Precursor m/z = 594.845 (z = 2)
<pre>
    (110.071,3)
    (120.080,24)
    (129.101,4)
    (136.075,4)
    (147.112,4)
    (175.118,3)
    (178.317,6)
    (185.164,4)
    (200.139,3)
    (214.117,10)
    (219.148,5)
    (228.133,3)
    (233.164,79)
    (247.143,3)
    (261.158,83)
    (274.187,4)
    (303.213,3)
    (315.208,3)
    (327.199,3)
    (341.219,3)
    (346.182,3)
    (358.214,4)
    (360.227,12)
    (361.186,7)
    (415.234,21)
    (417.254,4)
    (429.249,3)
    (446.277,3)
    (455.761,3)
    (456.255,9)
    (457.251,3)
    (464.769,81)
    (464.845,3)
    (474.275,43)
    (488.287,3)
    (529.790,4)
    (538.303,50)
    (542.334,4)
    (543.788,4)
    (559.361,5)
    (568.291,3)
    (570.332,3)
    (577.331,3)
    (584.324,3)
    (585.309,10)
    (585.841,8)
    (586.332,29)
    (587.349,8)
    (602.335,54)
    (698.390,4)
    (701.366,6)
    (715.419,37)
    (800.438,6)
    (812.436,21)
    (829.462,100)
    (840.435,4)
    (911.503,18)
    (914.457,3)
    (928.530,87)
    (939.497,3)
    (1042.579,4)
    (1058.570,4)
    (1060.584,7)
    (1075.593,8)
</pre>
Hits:
1. LFVNLQGNRK | 99%
Chemical formula: C53H89N17O14
Explained intensity: 90%
Specificity: one end was not made by the enzyme
Stretches of unproven order: none
Annotation:
147.112	y1
303.213	y2
417.254	y3
602.335	y5
358.214	y6 2+
829.462	y7
415.234	y7 2+
928.530	y8
464.769	y8 2+
1075.593	y9
538.303	y9 2+
261.158	b2
360.227	b3
474.275	b4
587.349	b5
715.419	b6
1042.579	b9
129.101	y1-H2O
585.309	y5-NH3
812.436	y7-NH3
911.503	y8-NH3
1058.570	y9-NH3
529.790	y9-NH3 2+
456.255	b4-H2O
570.332	b5-NH3
698.390	b6-NH3
233.164	a2
446.277	a4
559.361	a5
585.841	precursor-H2O 2+
586.332	precursor-NH3 2+
200.139	int(NL-CO)
214.117	int(VN)
219.148	int(FV-CO)
228.133	int(NL)
247.143	int(FV)
361.186	int(FVN)
120.080	immonium F

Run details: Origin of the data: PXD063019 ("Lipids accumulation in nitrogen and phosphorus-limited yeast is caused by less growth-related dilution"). The study covers Yarrowia lipolytica and Rhodotorula toruloides. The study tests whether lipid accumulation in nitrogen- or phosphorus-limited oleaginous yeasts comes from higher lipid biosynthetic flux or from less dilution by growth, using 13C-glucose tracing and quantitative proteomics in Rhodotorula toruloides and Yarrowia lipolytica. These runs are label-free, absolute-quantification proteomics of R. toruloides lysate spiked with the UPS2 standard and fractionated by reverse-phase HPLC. Sample conditions: strain: IFO0880; material: cells; method: label-free data-dependent acquisition, Orbitrap Fusion Lumos. Peptides were produced with trypsin as the protease. Dissociation method: HCD.